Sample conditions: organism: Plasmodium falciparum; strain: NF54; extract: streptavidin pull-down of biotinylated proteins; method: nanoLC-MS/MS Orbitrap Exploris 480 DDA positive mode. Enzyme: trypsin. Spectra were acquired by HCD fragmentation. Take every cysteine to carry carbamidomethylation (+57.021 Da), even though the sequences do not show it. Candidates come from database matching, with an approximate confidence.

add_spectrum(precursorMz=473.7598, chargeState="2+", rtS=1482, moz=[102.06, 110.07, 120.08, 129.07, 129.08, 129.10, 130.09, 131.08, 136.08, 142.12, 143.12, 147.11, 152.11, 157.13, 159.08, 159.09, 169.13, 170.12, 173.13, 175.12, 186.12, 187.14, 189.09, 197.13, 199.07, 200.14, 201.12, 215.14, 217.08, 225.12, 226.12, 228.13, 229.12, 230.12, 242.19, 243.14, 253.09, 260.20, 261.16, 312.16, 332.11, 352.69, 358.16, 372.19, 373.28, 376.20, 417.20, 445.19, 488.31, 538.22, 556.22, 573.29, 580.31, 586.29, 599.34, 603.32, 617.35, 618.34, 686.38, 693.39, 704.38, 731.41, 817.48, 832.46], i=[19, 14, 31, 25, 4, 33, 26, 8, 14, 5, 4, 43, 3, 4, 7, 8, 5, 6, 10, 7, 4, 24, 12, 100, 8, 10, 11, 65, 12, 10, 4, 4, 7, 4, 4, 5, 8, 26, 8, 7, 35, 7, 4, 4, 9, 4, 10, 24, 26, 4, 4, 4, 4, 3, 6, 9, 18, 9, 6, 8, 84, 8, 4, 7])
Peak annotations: 147.11 (y1 +K), 260.20 (y2 +I), 373.28 (y3 +L), 488.31 (y4 +D), 617.35 (y5 +E), 704.38 (y6 +S), 352.69 (y6 2+), 817.48 (y7 +I), 243.14 (b2 +EI), 129.10 (y1-H2O), 130.09 (y1-NH3), 242.19 (y2-H2O), 599.34 (y5-H2O), 686.38 (y6-H2O), 225.12 (b2-H2O), 312.16 (b3-H2O), 556.22 (b5-H2O), 102.06 (a1), 215.14 (a2), 173.13 (int IS-CO), 189.09 (int SE-CO), 199.07 (int SE-H2O), 201.12 (int IS), 217.08 (int SE), 229.12 (int DL), 332.11 (int SED), 358.16 (int EDL), 445.19 (int ISED)
Candidate sequences:
* EISEDLIK - very strong, 98%
Modifications: none; Elemental formula: C41H71N9O16; Theoretical neutral mass: 945.5019 Da; Mass error: +3.3 ppm; Bond coverage: 7 of 7; Precursor neutral mass: 945.505 Da